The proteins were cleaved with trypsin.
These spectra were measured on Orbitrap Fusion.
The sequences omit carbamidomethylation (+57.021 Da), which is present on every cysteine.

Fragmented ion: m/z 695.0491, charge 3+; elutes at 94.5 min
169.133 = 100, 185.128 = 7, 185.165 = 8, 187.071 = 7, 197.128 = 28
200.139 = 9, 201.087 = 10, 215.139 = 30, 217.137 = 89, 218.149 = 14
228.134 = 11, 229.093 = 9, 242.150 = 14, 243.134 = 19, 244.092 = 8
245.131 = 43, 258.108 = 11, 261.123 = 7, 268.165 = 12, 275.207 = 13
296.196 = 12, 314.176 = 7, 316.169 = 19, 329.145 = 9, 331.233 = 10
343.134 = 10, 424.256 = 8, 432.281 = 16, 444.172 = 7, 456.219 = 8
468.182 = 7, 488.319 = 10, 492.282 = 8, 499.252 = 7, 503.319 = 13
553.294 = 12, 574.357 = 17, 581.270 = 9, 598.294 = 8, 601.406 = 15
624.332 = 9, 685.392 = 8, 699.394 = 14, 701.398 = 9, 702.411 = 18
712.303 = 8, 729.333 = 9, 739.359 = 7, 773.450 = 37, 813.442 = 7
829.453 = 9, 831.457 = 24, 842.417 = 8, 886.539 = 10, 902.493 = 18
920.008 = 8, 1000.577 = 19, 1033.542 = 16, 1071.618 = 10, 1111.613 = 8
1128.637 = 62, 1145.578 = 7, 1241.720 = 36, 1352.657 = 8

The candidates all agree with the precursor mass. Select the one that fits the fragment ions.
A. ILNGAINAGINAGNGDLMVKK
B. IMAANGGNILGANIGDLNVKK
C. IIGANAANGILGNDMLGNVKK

B (IMAANGGNILGANIGDLNVKK).

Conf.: 0.99
Annotated peaks: 217.137 a2, 1128.637 y11, 245.131 b2, 773.450 y7, 1241.720 y12, 1000.577 y9, 316.169 b3, 601.406 y5, 242.150 int(LGA), 275.207 y2, 228.134 int(NI), 488.319 y4, 343.134 int(NGGN), 886.539 y8, 1071.618 y10, 729.333 b8, 200.139 int(NI-CO), 229.093 int(NGG), 492.282 y9-NH3++, 1111.613 y11-NH3, 920.008 y19++, 842.417 b9, 712.303 b8-NH3